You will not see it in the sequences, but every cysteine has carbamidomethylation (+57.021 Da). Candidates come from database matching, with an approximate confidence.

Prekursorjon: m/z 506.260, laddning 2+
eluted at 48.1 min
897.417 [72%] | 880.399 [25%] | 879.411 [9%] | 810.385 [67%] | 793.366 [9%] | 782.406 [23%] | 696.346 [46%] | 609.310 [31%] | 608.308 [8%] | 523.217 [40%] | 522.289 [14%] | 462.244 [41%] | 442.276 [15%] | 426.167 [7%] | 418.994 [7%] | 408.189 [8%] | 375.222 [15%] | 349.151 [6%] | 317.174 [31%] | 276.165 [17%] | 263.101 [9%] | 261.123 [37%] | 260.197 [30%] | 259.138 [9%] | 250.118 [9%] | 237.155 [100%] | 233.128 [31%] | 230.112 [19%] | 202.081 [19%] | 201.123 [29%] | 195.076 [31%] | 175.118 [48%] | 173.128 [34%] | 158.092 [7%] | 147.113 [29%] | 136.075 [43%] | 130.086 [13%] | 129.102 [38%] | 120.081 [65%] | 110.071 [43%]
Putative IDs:
  TQPYFDLK (probable)
PTMs: none
Monoisotopic mass: 1010.5073 Da
Matched intensity: 30%
Bond coverage: 5 of 7
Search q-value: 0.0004
Protein: Uncharacterized protein (HMPREF9195_01705, A0AA87NPK9)
Protein positions: 88-95
Order taken from the database: T1-Q2, P3-Y4
Fragment ions:
897.417 [72%] none | 880.399 [25%] none | 879.411 [9%] none | 810.385 [67%] none | 793.366 [9%] none | 782.406 [23%] y6 | 696.346 [46%] none | 609.310 [31%] none | 608.308 [8%] none | 523.217 [40%] internal-PYFD | 522.289 [14%] y4 | 462.244 [41%] none | 442.276 [15%] none | 426.167 [7%] internal-YFD | 418.994 [7%] none | 408.189 [8%] internal-PYF | 375.222 [15%] y3 | 349.151 [6%] none | 317.174 [31%] none | 276.165 [17%] none | 263.101 [9%] none | 261.123 [37%] none | 260.197 [30%] y2 | 259.138 [9%] none | 250.118 [9%] none | 237.155 [100%] none | 233.128 [31%] none | 230.112 [19%] b2 | 202.081 [19%] none | 201.123 [29%] none | 195.076 [31%] none | 175.118 [48%] none | 173.128 [34%] none | 158.092 [7%] none | 147.113 [29%] y1 | 136.075 [43%] Y immonium | 130.086 [13%] y1-NH3 | 129.102 [38%] y1-H2O | 120.081 [65%] F immonium | 110.071 [43%] none
Apparently also in the isolation window: LSNSFWTR (2+, m/z 505.76): y1 175.12, b2 201.12, y2 276.17, y3 462.24, y4 609.31, y5 696.35, y6 810.39, y7 897.42

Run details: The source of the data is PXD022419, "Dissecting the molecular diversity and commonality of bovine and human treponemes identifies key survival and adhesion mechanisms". Sample conditions: material: cell pellet. Enzyme used for proteolysis: trypsin. Spectra were acquired on Q Exactive.